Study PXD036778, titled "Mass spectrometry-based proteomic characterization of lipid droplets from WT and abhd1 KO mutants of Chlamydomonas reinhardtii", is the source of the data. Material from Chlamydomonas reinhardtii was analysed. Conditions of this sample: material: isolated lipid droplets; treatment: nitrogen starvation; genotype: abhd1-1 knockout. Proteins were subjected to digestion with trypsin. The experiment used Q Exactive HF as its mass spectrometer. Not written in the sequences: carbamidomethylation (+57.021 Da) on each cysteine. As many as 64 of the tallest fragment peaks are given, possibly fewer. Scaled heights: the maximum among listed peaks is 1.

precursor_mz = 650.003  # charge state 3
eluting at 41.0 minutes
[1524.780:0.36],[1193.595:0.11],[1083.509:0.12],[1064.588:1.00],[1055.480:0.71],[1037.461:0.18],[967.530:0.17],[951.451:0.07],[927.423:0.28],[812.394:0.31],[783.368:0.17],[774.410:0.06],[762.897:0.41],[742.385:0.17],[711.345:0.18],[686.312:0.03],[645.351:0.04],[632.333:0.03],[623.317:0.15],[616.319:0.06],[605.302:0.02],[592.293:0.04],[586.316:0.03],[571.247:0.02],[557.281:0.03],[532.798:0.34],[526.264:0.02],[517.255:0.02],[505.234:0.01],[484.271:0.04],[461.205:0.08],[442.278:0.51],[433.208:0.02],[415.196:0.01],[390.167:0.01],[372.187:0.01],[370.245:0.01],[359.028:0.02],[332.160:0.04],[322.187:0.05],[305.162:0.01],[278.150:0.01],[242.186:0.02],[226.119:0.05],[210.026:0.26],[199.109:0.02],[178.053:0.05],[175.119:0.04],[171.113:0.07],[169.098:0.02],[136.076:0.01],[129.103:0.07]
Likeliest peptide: TPPQPAYEPPKGQDPAVR
Conf.: strong
Modifications: none | Molecular formula: C87H134N24O27 | Monoisotopic mass: 1946.9850 Da | Share of listed intensity explained: 55% | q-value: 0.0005 | Precursor neutral mass: 1946.987 Da
Explained peaks:
175.12	y1
442.28	y4
742.39	y7
967.53	y9
484.27	y9++
1064.59	y10
532.80	y10++
1524.78	y14
762.90	y14++
616.32	y17+++
199.11	b2
278.15	b3-H2O
623.32	b12-H2O++
171.11	a2
169.10	PA internal
226.12	PQ internal
332.16	PAY internal
390.17	YEP internal
461.21	PAYE internal
526.26	PKGQD internal
686.31	PQPAYE internal
136.08	Imm-Y